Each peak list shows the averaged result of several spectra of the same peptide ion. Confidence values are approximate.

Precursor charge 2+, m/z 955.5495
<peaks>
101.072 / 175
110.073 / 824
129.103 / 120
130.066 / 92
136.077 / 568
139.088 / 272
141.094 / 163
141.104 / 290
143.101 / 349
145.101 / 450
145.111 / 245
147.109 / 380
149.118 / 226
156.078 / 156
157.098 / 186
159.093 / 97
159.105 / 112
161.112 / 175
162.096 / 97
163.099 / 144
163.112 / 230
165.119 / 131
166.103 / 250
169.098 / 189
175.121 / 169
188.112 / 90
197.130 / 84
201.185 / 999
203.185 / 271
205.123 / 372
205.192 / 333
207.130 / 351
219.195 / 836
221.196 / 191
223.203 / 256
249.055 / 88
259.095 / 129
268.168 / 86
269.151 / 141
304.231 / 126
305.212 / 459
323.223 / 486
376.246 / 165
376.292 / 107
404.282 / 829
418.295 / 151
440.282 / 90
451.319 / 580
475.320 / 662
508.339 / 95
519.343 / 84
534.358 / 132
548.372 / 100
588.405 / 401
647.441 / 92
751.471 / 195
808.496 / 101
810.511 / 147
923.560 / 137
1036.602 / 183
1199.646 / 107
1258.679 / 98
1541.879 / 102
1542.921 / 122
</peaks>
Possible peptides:
1. (itraq8)-VALYGIDYLM(ox)K(itraq8) (99%)
Mods: an iTRAQ 8-plex tag on the N-terminus, oxidation on M10 and an iTRAQ 8-plex tag on K11; Elemental formula: C75[13C]14H144N18[15N]2O23S; Residues the ladder does not order: I6-D7, Y8-M10
Explained peaks:
<peaks>
101.072 / 175 = ?
110.073 / 824 = ?
129.103 / 120 = ?
130.066 / 92 = ?
136.077 / 568 = imm. Y
139.088 / 272 = ?
141.094 / 163 = ?
141.104 / 290 = ?
143.101 / 349 = ?
145.101 / 450 = ?
145.111 / 245 = ?
147.109 / 380 = ?
149.118 / 226 = ?
156.078 / 156 = ?
157.098 / 186 = ?
159.093 / 97 = ?
159.105 / 112 = ?
161.112 / 175 = ?
162.096 / 97 = ?
163.099 / 144 = ?
163.112 / 230 = ?
165.119 / 131 = ?
166.103 / 250 = ?
169.098 / 189 = ?
175.121 / 169 = ?
188.112 / 90 = ?
197.130 / 84 = ?
201.185 / 999 = ?
203.185 / 271 = ?
205.123 / 372 = ?
205.192 / 333 = ?
207.130 / 351 = ?
219.195 / 836 = ?
221.196 / 191 = ?
223.203 / 256 = ?
249.055 / 88 = ?
259.095 / 129 = ?
268.168 / 86 = ?
269.151 / 141 = ?
304.231 / 126 = ?
305.212 / 459 = whole tag
323.223 / 486 = ?
376.246 / 165 = ?
376.292 / 107 = a1
404.282 / 829 = b1
418.295 / 151 = ?
440.282 / 90 = ?
451.319 / 580 = y1
475.320 / 662 = b2
508.339 / 95 = ?
519.343 / 84 = ?
534.358 / 132 = y2-CH4SO
548.372 / 100 = ?
588.405 / 401 = b3
647.441 / 92 = y3-CH4SO
751.471 / 195 = b4
808.496 / 101 = b5
810.511 / 147 = y4-CH4SO
923.560 / 137 = precursor-CH4SO(2+)
1036.602 / 183 = b7
1199.646 / 107 = ?
1258.679 / 98 = ?
1541.879 / 102 = ?
1542.921 / 122 = ?
</peaks>

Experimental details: Sample from Escherichia coli. For these spectra the fragmentation method was HCD.